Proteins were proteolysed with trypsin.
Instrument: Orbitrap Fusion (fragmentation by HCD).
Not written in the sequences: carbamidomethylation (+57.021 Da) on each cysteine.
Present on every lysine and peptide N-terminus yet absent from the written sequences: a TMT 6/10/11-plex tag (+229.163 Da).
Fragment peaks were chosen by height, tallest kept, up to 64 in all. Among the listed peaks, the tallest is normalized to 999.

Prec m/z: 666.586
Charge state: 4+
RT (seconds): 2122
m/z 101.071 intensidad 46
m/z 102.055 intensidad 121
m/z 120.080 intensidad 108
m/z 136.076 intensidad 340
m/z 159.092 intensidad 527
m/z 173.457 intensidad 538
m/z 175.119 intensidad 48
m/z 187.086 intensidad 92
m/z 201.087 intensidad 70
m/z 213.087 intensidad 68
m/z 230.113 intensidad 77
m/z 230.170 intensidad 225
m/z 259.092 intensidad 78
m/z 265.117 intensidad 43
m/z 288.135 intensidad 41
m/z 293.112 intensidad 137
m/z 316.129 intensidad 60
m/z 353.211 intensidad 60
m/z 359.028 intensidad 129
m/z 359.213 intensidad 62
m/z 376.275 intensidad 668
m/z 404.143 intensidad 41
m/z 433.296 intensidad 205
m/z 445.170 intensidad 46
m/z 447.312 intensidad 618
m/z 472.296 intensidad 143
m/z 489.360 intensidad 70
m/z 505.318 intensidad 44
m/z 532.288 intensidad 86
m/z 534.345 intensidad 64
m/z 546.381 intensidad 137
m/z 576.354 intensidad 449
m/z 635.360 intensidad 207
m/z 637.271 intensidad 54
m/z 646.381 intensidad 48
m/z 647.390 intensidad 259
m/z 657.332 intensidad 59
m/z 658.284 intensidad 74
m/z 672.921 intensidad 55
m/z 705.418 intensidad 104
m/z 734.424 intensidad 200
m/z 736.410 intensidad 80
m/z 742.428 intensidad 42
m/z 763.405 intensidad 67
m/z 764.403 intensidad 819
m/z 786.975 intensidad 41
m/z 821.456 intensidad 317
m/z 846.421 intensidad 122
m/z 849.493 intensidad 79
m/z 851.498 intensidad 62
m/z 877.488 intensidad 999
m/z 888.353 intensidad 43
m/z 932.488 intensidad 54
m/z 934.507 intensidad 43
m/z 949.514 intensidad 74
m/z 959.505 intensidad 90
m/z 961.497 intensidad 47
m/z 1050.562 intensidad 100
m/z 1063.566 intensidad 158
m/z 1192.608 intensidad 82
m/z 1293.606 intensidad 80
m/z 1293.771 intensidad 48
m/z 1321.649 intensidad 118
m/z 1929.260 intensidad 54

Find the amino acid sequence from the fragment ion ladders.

Precursor: m/z 666.586; charge: 4+; neutral mass: 2662.315 Da.

From a start of water plus a proton (19.018), the y ions read from the C-terminal end:
y1 376.275: +357.257 = K(+229.16)
y2 447.312: +71.037 = A
y3 576.354: +129.042 = E
y4 647.390: +71.036 = A
y5 734.424: +87.034 = S
y6 821.456: +87.032 = S
y7 949.514: +128.058 = Q
y8 1050.562: +101.048 = T
How far from the last y ion to MH+? 1612.76 = a gap that this step does not resolve

From the N-terminus, the b series, with one proton (1.007) as its origin:
b1 359.213: +358.206 = E with the terminal +229.16
b2 472.296: +113.083 = L/I
b3 635.360: +163.064 = Y
b4 764.403: +129.043 = E
b5 877.488: +113.085 = L/I
b6 1063.566: +186.078 = W
b7 1192.608: +129.042 = E
b8 1321.649: +129.041 = E

The complement of y 1050.562 lies 292.12 from b 1321.649: a gap that fits E + Y (order open)

That gives ELYELWEE[292.12]TQSSAEAK; these steps do not settle the rest. Mass does not tell L from I, so L stands for either.

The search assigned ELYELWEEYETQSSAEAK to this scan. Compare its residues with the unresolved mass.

292.12 = YE (calculated 292.106)
Peptide mass: 2662.306 Da (calculated).

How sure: 99%
Annotated peaks:
- immonium Q, 101.071
- immonium E, 102.055
- immonium Y, 136.076
- immonium W, 159.092
- int. AE, 201.087
- int. TQ, 230.113
- whole tag, 230.170
- int. EE, 259.092
- int. YE-CO, 265.117
- int. WE-CO, 288.135
- int. YE, 293.112
- int. WE, 316.129
- b1, 359.213
- y1, 376.275
- int. WEE, 445.170
- y2, 447.312
- b2, 472.296
- y3, 576.354
- b3, 635.360
- y4, 647.390
- y5, 734.424
- a4, 736.410
- b4, 764.403
- y6, 821.456
- a5, 849.493
- b5, 877.488
- y7-NH3, 932.488
- y7, 949.514
- y8, 1050.562
- b6, 1063.566
- b7, 1192.608
- b8, 1321.649